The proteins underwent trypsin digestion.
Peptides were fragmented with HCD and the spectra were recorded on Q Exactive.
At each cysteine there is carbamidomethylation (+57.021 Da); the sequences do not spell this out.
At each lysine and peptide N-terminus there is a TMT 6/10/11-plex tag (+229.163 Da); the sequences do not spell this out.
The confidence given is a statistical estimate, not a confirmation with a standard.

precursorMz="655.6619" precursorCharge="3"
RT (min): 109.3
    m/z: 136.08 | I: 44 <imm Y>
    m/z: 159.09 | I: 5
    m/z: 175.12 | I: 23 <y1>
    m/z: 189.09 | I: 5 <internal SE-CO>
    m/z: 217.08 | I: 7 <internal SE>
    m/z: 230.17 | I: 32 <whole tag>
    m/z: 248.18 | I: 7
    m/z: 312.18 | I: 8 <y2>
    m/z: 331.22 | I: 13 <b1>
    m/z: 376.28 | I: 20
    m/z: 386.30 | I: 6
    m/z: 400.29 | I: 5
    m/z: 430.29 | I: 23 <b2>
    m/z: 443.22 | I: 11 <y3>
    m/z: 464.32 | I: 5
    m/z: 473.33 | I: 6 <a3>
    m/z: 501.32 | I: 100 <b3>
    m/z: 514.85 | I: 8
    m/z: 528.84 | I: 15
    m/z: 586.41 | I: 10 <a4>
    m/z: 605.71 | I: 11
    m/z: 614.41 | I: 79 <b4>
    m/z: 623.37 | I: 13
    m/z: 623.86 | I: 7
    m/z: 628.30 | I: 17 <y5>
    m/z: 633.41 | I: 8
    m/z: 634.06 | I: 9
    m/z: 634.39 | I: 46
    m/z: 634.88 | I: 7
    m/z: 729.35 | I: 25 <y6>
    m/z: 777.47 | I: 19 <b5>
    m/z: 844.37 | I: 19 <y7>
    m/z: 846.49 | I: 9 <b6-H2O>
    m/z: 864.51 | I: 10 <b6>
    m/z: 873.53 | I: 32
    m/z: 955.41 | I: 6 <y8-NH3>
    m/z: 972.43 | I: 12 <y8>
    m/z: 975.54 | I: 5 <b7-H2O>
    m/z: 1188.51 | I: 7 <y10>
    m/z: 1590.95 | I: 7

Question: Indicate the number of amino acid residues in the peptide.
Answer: The peptide is 15 residues long.

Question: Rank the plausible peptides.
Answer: TVAIYSEQDTGQMHR (99%)

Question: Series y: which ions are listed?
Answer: y1, y2, y3, y5, y6, y7, y8 and y10.

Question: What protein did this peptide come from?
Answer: Pyruvate carboxylase, mitochondrial (PC, P11498), residues 63 to 77.

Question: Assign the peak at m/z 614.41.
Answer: m/z 614.41: b4, the first 4 residues (TVAI), charge 1+.

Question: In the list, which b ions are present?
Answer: b1, b2, b3, b4, b5 and b6.